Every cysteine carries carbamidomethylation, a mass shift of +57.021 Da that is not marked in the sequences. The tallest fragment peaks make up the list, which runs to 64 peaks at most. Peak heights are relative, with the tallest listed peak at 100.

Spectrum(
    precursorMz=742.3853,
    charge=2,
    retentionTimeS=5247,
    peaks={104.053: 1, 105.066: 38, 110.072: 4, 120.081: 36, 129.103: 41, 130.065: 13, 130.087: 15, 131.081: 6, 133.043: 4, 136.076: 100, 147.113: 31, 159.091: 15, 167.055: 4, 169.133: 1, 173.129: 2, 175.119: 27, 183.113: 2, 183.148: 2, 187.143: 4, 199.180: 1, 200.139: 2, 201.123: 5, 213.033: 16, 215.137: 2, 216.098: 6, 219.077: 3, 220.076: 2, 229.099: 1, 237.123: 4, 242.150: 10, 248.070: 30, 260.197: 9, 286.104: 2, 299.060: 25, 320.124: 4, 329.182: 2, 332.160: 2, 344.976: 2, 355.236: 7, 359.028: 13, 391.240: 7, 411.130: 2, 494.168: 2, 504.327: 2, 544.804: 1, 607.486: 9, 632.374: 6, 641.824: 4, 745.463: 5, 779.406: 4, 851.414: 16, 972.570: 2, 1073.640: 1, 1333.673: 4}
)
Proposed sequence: SCYTNILQLMLK (99%)
Molecular formula: C65H110N16O19S2; Precursor error: -1.0 ppm; Matched intensity: 47%; Bond coverage: 8 of 11; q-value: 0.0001; Stretches of unproven order: S1-C2, T4-I6
Labelled peaks: y1 (147.11); y2 (260.20); y3 (391.24); y4 (504.33); y5 (632.37); y6 (745.46); y9 (1073.64); b2 (248.07); b3 (411.13); y1-H2O (129.10); y1-NH3 (130.09); b4-H2O (494.17); a2 (220.08); internal-TNI (329.18); internal-ILQ (355.24); Imm-M (104.05); Imm-C(cam) (133.04); Imm-Y (136.08)

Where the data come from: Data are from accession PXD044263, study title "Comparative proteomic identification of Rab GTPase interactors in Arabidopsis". Organism(s): Arabidopsis thaliana. The sample: strain: Col-0; material: roots; treatment: naphthyl acetic acid; dose: 5 µM; time: 3 days after treatment (17 days growth); medium: 0.3x Murashige and Skoog, 1% sucrose, liquid; extract: anti-GFP co-immunoprecipitation of crosslinked microsomes. Protease: trypsin. The instrument used was Q Exactive.